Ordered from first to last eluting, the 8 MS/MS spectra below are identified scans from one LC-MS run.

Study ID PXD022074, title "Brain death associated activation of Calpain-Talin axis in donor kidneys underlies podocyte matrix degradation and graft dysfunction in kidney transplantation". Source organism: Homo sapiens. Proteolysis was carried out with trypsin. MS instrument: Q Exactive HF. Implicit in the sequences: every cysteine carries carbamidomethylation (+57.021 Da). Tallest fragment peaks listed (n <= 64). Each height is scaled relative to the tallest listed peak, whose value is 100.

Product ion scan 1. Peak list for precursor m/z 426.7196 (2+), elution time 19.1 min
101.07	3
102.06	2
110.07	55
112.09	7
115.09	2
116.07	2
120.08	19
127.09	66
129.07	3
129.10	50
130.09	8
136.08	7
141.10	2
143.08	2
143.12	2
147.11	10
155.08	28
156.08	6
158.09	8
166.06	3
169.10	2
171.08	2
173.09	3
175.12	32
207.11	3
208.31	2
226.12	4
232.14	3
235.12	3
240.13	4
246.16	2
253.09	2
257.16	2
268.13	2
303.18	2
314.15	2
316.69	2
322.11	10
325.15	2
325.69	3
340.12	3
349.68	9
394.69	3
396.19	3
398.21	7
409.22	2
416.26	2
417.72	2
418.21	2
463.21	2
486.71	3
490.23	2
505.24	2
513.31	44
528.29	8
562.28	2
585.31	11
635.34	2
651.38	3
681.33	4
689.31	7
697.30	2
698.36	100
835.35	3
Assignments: 110.07 -> H immonium, 112.09 -> R-NH3 immonium, 158.09 -> y1-NH3+, 175.12 -> y1+, 246.16 -> y2+, 257.16 -> y5++, 322.11 -> b3-H2O+, 325.69 -> y6++, 340.12 -> b3+, 416.26 -> y4+, 417.72 -> prec-H2O++, 418.21 -> prec-NH3++, 513.31 -> y5+
Match: SDHPAVAR, probability 95%
Modified residues: none; Protein match: Platelet-derived growth factor receptor alpha (PDGFRA, P16234)

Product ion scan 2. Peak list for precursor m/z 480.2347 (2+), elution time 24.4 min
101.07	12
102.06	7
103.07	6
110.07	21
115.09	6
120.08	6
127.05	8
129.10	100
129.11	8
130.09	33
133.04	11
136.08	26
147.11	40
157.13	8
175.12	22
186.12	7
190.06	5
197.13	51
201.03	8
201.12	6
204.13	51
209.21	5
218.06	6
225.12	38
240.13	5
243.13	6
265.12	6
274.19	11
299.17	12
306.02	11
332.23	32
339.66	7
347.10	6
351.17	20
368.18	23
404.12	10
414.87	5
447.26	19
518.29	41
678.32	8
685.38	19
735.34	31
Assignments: 101.07 -> Q immonium, 129.10 -> y1-H2O+, 130.09 -> y1-NH3+, 133.04 -> C(cam) immonium, 147.11 -> y1+, 186.12 -> y2-H2O+, 197.13 -> a2+, 204.13 -> y2+, 225.12 -> b2+, 265.12 -> b3-NH3+, 332.23 -> y3+, 339.66 -> y6++, 347.10 -> int. CAD, 368.18 -> y7++, 404.12 -> int. GCAD, 447.26 -> y4+, 518.29 -> y5+, 678.32 -> y6+, 735.34 -> y7+
Match: [Gln->pyro-Glu]-QLGCADKGK, probability 99%
Modified residues: cyclisation to pyroglutamate on the N-terminus; Protein match: Scavenger receptor cysteine-rich type 1 protein M130 (CD163, Q86VB7)

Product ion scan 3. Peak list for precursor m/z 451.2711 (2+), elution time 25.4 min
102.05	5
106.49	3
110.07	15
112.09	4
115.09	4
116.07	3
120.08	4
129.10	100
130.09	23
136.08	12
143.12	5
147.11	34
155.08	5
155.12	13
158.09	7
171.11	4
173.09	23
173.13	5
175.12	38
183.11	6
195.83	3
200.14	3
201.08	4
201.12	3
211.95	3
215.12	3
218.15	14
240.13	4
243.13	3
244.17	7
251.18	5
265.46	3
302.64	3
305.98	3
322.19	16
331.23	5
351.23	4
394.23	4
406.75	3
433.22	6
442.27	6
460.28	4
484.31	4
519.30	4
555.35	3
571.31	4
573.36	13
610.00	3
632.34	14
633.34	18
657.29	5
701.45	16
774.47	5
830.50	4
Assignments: 102.05 -> E immonium, 129.10 -> y1-H2O+, 130.09 -> y1-NH3+, 147.11 -> y1+, 173.09 -> a2+, 200.14 -> y2-H2O+, 201.08 -> b2+, 201.12 -> y2-NH3+, 218.15 -> y2+, 331.23 -> y3+, 351.23 -> y6++, 406.75 -> y7-H2O++, 442.27 -> b4+, 460.28 -> y4+, 555.35 -> y5-H2O+, 571.31 -> b5+, 573.36 -> y5+, 701.45 -> y6+, 830.50 -> y7+
Match: AEKLEIAK, probability 99%
Modified residues: none

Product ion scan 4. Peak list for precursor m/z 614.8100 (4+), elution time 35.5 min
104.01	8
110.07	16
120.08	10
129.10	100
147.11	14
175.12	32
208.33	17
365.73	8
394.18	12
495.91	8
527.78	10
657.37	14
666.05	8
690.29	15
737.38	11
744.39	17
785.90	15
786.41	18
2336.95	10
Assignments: 175.12 -> y1+, 394.18 -> b7++, 657.37 -> y5+, 690.29 -> b6+, 737.38 -> y15++, 744.39 -> y6+, 785.90 -> y16++
Match: TDKTDEPVPGASSATAALSPQEKR, probability 90%
Modified residues: none; Protein match: Tensin-1 (TNS1, Q9HBL0)

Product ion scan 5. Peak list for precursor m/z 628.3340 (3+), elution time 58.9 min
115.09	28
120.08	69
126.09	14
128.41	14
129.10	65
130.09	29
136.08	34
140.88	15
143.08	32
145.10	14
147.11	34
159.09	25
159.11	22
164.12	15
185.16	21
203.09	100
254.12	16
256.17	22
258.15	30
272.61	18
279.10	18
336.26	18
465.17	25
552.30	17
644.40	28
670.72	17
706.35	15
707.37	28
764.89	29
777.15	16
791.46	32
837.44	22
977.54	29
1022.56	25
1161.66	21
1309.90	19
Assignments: 115.09 -> a2+, 129.10 -> y1-H2O+, 130.09 -> y1-NH3+, 136.08 -> Y immonium, 143.08 -> b2+, 147.11 -> y1+, 256.17 -> b3+, 258.15 -> y2-H2O+, 552.30 -> y4+, 707.37 -> y12++, 764.89 -> y13++, 837.44 -> y7+, 1022.56 -> y9+
Match: AALVDYLDGKAVDYIEK, probability 99%
Modified residues: none; Protein match: Superkiller complex protein 3 (SKIC3, Q6PGP7)

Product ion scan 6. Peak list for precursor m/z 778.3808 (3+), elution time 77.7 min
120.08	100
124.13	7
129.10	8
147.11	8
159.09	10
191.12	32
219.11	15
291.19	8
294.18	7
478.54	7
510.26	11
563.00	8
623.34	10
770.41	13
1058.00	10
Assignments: 120.08 -> F immonium, 129.10 -> y1-H2O+, 147.11 -> y1+, 159.09 -> W immonium, 191.12 -> a2+, 219.11 -> b2+, 294.18 -> y2+, 510.26 -> y4+, 623.34 -> y5+, 770.41 -> y6+, 1058.00 -> y17++
Match: FATGVERQDWMELFIDTFK, probability 90%
Modified residues: none; Protein match: Isoform 2C2A of Collagen alpha-2(VI) chain (COL6A2, P12110-2)

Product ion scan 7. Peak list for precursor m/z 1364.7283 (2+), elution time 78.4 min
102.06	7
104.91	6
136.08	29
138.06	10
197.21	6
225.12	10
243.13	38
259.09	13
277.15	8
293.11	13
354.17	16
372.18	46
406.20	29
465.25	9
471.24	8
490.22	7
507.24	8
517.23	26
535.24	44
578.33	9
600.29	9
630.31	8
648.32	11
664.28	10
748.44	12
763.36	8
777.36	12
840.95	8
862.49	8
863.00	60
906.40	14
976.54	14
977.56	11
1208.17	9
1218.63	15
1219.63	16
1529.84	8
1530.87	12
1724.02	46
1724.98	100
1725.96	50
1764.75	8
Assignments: 102.06 -> a1+, 136.08 -> Y immonium, 225.12 -> b2-H2O+, 243.13 -> b2+, 354.17 -> b3-H2O+, 372.18 -> b3+, 406.20 -> int. LEY, 465.25 -> int. PPGNV, 471.24 -> int. LEEV, 517.23 -> b4-H2O+, 535.24 -> b4+, 578.33 -> int. PPGNVL, 630.31 -> b5-H2O+, 648.32 -> b5+, 777.36 -> b6+, 862.49 -> y7+, 906.40 -> b7+, 976.54 -> y9+, 1529.84 -> y15+
Match: ELEYLEEVPPGNVLGIGGLQDFVLK, probability 90%
Modified residues: none; Protein match: Elongation factor-like GTPase 1 (EFL1, Q7Z2Z2)

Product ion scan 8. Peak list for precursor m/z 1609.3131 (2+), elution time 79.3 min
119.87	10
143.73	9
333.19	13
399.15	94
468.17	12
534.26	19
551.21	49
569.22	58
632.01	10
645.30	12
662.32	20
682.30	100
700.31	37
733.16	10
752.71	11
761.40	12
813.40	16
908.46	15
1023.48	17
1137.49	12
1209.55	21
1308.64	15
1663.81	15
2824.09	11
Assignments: 333.19 -> y2+, 399.15 -> b4+, 468.17 -> b5-H2O+, 534.26 -> y4+, 569.22 -> b6-H2O+, 645.30 -> y5-NH3+, 662.32 -> y5+, 682.30 -> b7-H2O+, 700.31 -> b7+, 761.40 -> y6+, 813.40 -> b8+, 908.46 -> y7+, 1023.48 -> y8+, 1209.55 -> y9+, 1308.64 -> y10+, 1663.81 -> y14+
Match: [Gln->pyro-Glu]-QDATSTIISITNNVIGQGLVWDFVQSNWK, probability 90%
Modified residues: cyclisation to pyroglutamate on the N-terminus; Protein match: Aminopeptidase N (ANPEP, P15144)